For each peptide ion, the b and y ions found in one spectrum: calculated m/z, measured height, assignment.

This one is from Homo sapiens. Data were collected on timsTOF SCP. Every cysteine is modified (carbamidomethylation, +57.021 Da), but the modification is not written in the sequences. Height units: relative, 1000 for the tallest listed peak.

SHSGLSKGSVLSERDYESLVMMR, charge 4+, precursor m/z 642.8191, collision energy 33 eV
225.098  603 b2
268.638  329 y4++
312.130  308 b3
368.696  521 y6++
369.152  137 b4
421.212  322 b9++
433.217  336 y7++
437.200  308 y3
470.746  589 b10++
482.236  589 b5
527.288  349 b11++
536.268  596 y4
569.268  288 b6
649.352  384 y5
650.313  438 y10++
697.363  527 b7
736.384  322 y6
754.384  219 b8
758.350  1000 y12++
814.892  452 y13++
841.416  500 b9
852.421  343 b16++
864.426  315 y14++
865.427  212 y7
907.942  89 y15++
936.453  315 y16++
960.458  68 b18++

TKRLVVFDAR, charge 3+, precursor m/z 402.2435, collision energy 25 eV
246.156  472 y2
361.183  278 y3
386.251  410 b3
410.240  368 y7++
488.290  528 y8++
499.335  319 b4
508.251  1000 y4
552.338  403 y9++
598.404  410 b5
607.320  458 y5
697.472  257 b6
706.388  319 y6

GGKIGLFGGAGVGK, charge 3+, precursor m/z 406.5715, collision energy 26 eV
346.690  232 y8++
356.229  677 b4
360.224  202 y4
413.251  646 b5
431.261  455 y5
488.283  505 y6
488.285  444 y11++
526.335  737 b6
545.304  1000 y7
673.403  202 b7
862.478  283 y10

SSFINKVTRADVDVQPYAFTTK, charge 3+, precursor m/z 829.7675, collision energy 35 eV
248.160  408 y2
322.140  218 b3
349.208  419 y3
414.219  620 y7++
435.224  313 b4
478.248  419 y8++
496.277  302 y4
517.293  570 b9++
549.267  285 b5
567.314  229 y5
610.325  1000 b11++
659.859  363 b12++
717.373  486 b13++
730.377  151 y6
766.907  268 b14++
776.430  156 b7
827.430  514 y7
830.936  268 b15++
905.970  330 y16++
955.488  346 y8
996.513  274 b18++
1027.039  212 y18++
1054.557  112 y9
1169.584  134 y10
1532.807  235 b14

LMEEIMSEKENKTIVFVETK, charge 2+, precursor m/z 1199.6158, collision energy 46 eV
377.203  771 y3
476.271  567 y4
503.217  1000 b4
616.301  527 b5
623.340  595 y5
722.408  122 y6
747.342  716 b6
834.374  284 b7
835.492  973 y7
936.540  554 y8
1178.678  257 y10
1563.739  676 b13

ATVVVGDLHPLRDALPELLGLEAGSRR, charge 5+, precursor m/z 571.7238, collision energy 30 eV
273.659  1000 y5++
423.233  739 y8++
446.748  661 b9++
470.297  78 b5
479.775  365 y9++
536.317  426 y10++
546.311  313 y5
642.346  730 b7
649.365  400 y12++
741.425  391 y14++
845.459  957 y8
892.489  191 b9
958.543  191 y9

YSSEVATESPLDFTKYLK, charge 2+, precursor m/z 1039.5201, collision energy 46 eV
338.135  474 b3
423.260  1000 y3
467.177  779 b4
566.246  863 b5
637.283  547 b6
652.403  642 y5
738.330  379 b7
799.471  421 y6
914.498  147 y7
954.405  516 b9
1124.635  263 y9
1211.667  631 y10

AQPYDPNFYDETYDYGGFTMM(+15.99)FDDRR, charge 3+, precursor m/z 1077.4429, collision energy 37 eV
200.103  762 b2
297.156  644 b3
331.220  505 y2
446.247  752 y3
460.219  426 b4
544.237  99 y8++
575.246  693 b5
756.324  1000 y12++
1328.541  416 y21++